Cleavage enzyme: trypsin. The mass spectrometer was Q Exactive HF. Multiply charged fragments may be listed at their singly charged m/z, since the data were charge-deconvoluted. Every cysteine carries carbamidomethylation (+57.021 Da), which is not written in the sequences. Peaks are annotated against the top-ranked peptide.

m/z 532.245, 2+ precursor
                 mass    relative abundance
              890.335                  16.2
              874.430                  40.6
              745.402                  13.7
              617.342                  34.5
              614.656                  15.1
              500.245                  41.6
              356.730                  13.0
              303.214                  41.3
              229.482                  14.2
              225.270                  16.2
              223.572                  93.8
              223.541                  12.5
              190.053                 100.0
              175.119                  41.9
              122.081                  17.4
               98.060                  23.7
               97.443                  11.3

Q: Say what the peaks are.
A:
190.053: b1
175.119: y1
500.245: precursor-64^2
303.214: y2
874.430: y7
617.342: y5
745.402: y6

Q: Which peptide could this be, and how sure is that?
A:
1. [Acetyl]-M[Oxidation]EQNAEKR: secure, 99%